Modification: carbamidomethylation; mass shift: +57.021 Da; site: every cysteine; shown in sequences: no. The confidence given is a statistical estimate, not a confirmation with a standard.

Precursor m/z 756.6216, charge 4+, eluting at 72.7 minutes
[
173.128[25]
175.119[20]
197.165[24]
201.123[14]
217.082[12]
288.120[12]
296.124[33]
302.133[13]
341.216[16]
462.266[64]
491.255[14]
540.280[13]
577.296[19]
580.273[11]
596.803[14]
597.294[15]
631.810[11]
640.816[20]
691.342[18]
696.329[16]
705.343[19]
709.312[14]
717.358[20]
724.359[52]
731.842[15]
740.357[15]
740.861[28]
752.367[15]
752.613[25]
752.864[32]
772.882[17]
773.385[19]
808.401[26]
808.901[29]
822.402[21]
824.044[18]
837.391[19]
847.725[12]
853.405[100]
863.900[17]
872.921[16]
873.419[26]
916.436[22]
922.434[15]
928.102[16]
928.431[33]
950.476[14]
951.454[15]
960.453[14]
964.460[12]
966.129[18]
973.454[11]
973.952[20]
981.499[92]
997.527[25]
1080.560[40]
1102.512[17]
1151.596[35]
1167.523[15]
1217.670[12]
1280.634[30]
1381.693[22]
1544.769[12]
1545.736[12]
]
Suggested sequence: KLLEAHEEQNSEAYTEAVKEFDSISR
Est. probability: 99%
Could also be: nothing close
Chemical formula: C130H203N35O48
Theoretical neutral mass: 3022.4520 Da
Precursor error: +1.8 ppm
Intensity explained: 72%
Backbone bonds with an ion: 17 of 25
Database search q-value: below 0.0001
From protein: Beta-soluble NSF attachment protein (Napb, P28663)
Measured neutral mass: 3022.457 Da
Order taken from the database: K1-L2, L3-E8, S23-S25
Annotation: 173.13 = internal SI-CO, 175.12 = y1, 201.12 = internal SI, 217.08 = internal SE, 288.12 = internal SEA, 302.13 = internal TEA, 462.27 = y4, 491.26 = y8²⁺, 577.30 = y5, 596.80 = b10²⁺, 631.81 = b11-NH3²⁺, 640.82 = y11²⁺, 691.34 = y12²⁺, 696.33 = b12-NH3²⁺, 724.36 = y6, 731.84 = b13-NH3²⁺, 740.36 = b13²⁺, 752.37 = precursor-NH3⁴⁺, 752.61 = precursor-NH3⁴⁺+i, 752.86 = precursor-NH3⁴⁺+2i, 772.88 = y13²⁺, 773.39 = y13²⁺+i, 808.40 = y14²⁺, 808.90 = y14²⁺+i, 853.41 = y7, 863.90 = b15-NH3²⁺, 872.92 = y15²⁺, 873.42 = y15²⁺+i, 916.44 = y16²⁺, 928.10 = y24³⁺, 928.43 = b16-NH3²⁺, 950.48 = b8, 964.46 = y8-NH3, 973.45 = y17²⁺, 973.95 = y17²⁺+i, 981.50 = y8, 1080.56 = y9, 1151.60 = y10, 1280.63 = y11, 1381.69 = y12, 1544.77 = y13

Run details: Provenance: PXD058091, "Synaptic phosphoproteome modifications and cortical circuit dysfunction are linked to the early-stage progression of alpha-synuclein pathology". Sample source (organism): Mus musculus. Conditions of this sample: strain: C57; material: sensorimotor cortex homogenate; treatment: alpha-synuclein preformed fibrils; time: 3 months post-injection; extract: phosphopeptide enrichment (PolyMAC). The proteins were cleaved with trypsin. The mass spectrometer used was Orbitrap Fusion Lumos, with HCD as the fragmentation method.